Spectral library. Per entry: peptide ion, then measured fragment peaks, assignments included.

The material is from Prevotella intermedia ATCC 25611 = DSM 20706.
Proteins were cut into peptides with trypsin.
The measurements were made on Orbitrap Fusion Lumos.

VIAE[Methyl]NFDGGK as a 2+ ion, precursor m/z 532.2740
84.081, 3 [immonium K-NH3]; 86.093, 5; 86.097, 75 [immonium L/I]; 101.071, 2; 110.072, 2; 116.071, 4; 120.081, 3 [immonium F]; 129.103, 12 [y1-H2O];
130.087, 5 [y1-NH3]; 136.076, 6; 143.118, 3; 147.114, 8 [y1]; 155.082, 3; 157.098, 2; 157.134, 2 [internal-IA-CO]; 171.114, 9;
178.242, 3; 185.129, 3 [internal-IA]; 185.156, 5; 185.166, 100 [a2]; 187.109, 6 [y2-NH3]; 187.145, 4; 204.135, 2 [y2]; 213.161, 31 [b2];
215.104, 9 [internal-AE[Methyl]]; 215.140, 2; 251.103, 2; 257.163, 2; 258.147, 4; 261.158, 25 [y3]; 262.119, 2 [internal-NF]; 272.125, 2;
275.174, 4; 284.199, 5 [b3]; 329.148, 7 [internal-AE[Methyl]N]; 330.180, 2; 358.174, 4 [y4-H2O]; 376.185, 29 [y4]; 388.258, 5; 405.216, 2;
407.159, 5; 448.221, 2; 476.217, 2 [internal-AE[Methyl]NF]; 505.243, 3 [y5-H2O]; 516.318, 3; 520.242, 2; 523.255, 16 [y5]; 563.248, 2;
591.244, 2; 602.262, 2; 619.287, 2 [y6-H2O]; 620.274, 4 [y6-NH3]; 637.299, 19 [y6]; 676.333, 3; 679.383, 8; 762.343, 3 [y7-H2O];
780.358, 17 [y7]; 794.410, 19; 833.386, 5 [y8-H2O]; 834.380, 4; 851.396, 74 [y8]; 893.479, 5; 950.501, 16; 964.481, 7 [y9]
Reliability: 0.90

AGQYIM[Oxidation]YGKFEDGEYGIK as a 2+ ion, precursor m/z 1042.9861
129.066, 11 [b2]; 129.102, 25 [y1-H2O]; 130.086, 15 [y1-NH3]; 136.075, 22 [immonium Y]; 146.092, 8; 147.112, 32 [y1]; 175.119, 6; 178.242, 12;
186.087, 15 [internal-GQ]; 186.123, 6 [internal-GK]; 229.130, 9 [a3]; 249.159, 13 [internal-YI-CO]; 257.124, 100 [b3]; 260.197, 12 [y2]; 261.126, 7 [internal-IM[Oxidation]]; 264.134, 7;
277.155, 10 [internal-YI]; 317.218, 29 [y3]; 325.187, 9; 349.151, 13 [internal-GQY]; 375.166, 13; 388.186, 6; 392.193, 29 [a4]; 403.161, 6 [b4-NH3];
420.188, 58 [b4]; 424.189, 10 [internal-YIM[Oxidation]]; 480.281, 34 [y4]; 488.250, 15; 505.277, 13 [a5]; 533.272, 13 [b5]; 567.222, 8; 599.282, 6;
616.309, 11 [b6-CH4SO]; 666.346, 58 [y6]; 680.307, 6 [b6]; 740.324, 6; 744.851, 11 [y13-CH4SO++]; 776.851, 11 [y13++]; 781.372, 22 [y7]; 801.397, 7;
801.896, 8; 813.491, 10; 823.359, 7; 883.429, 8; 910.415, 21 [y8]; 914.927, 8 [y15++]; 926.387, 14; 983.406, 6;
1010.987, 21 [precursor-CH4SO++]; 1011.488, 32 [precursor-CH4SO++ 13C]; 1015.552, 9; 1057.482, 38 [y9]; 1096.491, 8; 1146.471, 6; 1185.580, 15 [y10]; 1242.599, 52 [y11];
1405.662, 42 [y12]; 1412.745, 19; 1471.677, 7; 1488.700, 53 [y13-CH4SO]; 1552.696, 13 [y13]; 1553.702, 17 [y13 13C]; 1601.781, 10 [y14-CH4SO]; 1602.786, 11 [y14-CH4SO 13C]
Reliability: 0.99